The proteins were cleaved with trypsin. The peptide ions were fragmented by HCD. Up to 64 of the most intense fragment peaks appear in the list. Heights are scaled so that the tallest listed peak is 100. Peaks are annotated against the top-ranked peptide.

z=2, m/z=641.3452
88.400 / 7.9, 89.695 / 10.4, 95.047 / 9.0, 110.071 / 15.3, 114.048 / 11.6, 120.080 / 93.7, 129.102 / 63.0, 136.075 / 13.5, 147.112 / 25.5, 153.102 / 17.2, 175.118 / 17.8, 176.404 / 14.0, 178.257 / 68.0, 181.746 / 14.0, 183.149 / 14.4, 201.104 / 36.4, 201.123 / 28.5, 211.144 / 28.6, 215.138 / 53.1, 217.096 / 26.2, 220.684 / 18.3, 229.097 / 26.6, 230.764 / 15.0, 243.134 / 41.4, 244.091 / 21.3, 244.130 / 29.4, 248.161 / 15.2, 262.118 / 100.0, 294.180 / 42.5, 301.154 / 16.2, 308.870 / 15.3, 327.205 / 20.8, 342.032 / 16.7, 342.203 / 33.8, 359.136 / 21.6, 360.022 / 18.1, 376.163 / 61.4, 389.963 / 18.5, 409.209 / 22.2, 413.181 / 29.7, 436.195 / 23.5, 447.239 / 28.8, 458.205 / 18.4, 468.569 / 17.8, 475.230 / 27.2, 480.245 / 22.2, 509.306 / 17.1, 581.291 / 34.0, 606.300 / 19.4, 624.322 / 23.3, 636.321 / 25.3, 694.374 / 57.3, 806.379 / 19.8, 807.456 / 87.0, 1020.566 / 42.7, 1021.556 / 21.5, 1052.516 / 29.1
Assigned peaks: y2 = 294.18; y3 = 409.21; y4 = 480.25; y5 = 581.29; y6 = 694.37; y7 = 807.46; y9 = 1020.57; b2 = 262.12; b3 = 376.16; b4 = 475.23; b3-NH3 = 359.14; b4-NH3 = 458.21; imm(F) = 120.08
Putative IDs:
* FNNVLLTADKF	high, 99%
Theoretical neutral mass: 1280.6765 Da; Matched intensity: 38%; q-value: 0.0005; Measured neutral mass: 1280.676 Da; Cleavage: one end was not made by the enzyme